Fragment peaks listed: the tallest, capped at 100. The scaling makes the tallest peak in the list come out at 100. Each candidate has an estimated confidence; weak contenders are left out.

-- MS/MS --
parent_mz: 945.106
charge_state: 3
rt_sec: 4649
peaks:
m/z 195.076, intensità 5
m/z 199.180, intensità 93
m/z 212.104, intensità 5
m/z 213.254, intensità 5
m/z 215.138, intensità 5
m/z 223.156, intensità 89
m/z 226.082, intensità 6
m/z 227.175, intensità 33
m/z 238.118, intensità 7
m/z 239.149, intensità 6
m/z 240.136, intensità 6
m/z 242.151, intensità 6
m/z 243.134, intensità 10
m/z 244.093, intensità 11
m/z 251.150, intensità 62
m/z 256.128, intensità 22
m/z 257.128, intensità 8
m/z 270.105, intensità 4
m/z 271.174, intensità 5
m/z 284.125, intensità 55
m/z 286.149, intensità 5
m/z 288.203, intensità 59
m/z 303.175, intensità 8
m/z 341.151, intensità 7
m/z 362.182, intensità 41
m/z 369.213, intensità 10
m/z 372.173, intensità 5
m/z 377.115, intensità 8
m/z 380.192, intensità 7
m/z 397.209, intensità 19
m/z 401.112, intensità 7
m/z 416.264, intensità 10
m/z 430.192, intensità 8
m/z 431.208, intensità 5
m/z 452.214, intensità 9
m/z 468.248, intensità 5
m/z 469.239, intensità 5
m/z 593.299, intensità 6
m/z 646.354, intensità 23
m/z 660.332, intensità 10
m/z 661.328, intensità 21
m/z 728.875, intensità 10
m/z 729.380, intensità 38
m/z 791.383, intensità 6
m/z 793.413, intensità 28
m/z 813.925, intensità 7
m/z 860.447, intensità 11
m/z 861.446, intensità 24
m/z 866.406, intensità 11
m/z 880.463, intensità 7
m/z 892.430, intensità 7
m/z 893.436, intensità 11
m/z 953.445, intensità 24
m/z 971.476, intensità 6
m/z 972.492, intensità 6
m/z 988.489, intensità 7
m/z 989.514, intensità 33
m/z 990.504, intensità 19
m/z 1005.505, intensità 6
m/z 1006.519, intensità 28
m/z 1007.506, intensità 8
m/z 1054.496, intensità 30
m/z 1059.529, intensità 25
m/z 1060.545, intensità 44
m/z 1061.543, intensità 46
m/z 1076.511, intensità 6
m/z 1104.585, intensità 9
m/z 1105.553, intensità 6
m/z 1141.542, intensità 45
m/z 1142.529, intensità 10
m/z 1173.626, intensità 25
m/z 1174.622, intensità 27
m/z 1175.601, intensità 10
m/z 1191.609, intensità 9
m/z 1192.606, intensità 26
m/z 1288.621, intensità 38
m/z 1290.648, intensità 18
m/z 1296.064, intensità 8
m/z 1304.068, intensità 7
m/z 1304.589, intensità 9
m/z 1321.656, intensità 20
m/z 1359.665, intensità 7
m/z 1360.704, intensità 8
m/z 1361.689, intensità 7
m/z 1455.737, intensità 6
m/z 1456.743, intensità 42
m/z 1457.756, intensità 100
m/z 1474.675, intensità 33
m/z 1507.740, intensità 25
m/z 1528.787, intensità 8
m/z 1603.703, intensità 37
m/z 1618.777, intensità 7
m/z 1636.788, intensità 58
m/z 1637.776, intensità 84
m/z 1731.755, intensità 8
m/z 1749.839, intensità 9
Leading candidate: LIEEC[+57.0215]TDLQKEGEFSTC[+57.0215]FTELQR (99%)
Molecular formula: C120H189N31O44S2
Theoretical neutral mass: 2832.2946 Da
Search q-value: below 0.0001
Protein's organism: Homo sapiens
Residues the ladder does not order: E3-Q9, G12-E13, T19-E20, Q22-R23
Assigned peaks: 199.180 [a2], 1141.542 [y9], 1288.621 [y10], 1603.703 [y13], 1474.675 [y12], 227.175 [b2], 1054.496 [y8], 793.413 [y6], 953.445 [y7], 646.354 [y5], 397.209 [y6(2+)], 866.406 [y14(2+)], 416.264 [y3], 377.115 [int C[+57.0215]TD], 303.175 [y2], 1304.068 [y21(2+)], 1359.665 [b11], 286.149 [y2-NH3], 372.173 [int IEE]

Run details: Sample source (organism): Homo sapiens. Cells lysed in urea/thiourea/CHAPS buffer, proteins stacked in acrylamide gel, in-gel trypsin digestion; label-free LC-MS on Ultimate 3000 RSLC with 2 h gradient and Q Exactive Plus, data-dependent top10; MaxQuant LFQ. Sample conditions: strain: RT-112; material: cultured cells; genotype: empty vector control; health: urothelial carcinoma; medium: DMEM GlutaMAX with 10% fetal calf serum. Protease: trypsin. Ion dissociation was performed by HCD.